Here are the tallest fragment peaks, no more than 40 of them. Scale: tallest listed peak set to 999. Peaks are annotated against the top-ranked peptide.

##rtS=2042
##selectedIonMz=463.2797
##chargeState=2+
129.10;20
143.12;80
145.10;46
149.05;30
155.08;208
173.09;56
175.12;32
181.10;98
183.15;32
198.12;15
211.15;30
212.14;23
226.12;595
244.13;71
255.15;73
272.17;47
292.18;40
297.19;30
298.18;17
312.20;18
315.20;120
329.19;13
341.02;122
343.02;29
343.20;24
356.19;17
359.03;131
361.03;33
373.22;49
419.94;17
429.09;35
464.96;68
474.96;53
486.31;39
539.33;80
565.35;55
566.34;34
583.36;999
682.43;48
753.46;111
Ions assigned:
| m/z | ion |
|---|---|
| 583.36 | y5 |
| 226.12 | b3-H2O |
| 155.08 | b2-H2O |
| 315.20 | a4 |
| 753.46 | y7 |
| 255.15 | y2-NH3 |
| 244.13 | b3 |
| 173.09 | b2 |
| 565.35 | y5-H2O |
| 373.22 | y3 |
| 682.43 | y6 |
| 272.17 | y2 |
| 145.10 | a2 |
| 292.18 | y5²⁺ |
| 486.31 | y4 |
| 175.12 | y1 |
| 183.15 | internal PL-CO |
| 211.15 | internal PL |
| 343.20 | b4 |
| 356.19 | y3-NH3 |
Leading candidate: ATAVPLTPR (prob. 99%)
Modifications: none; Monoisotopic mass: 924.5393 Da; Precursor mass error: +6.0 ppm; Share of listed intensity explained: 74%; Backbone bonds with an ion: 7 of 8; Organism: Homo sapiens; Stretches of unproven order: A1-T2

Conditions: The biological material was derived from Homo sapiens. Fragmented by HCD.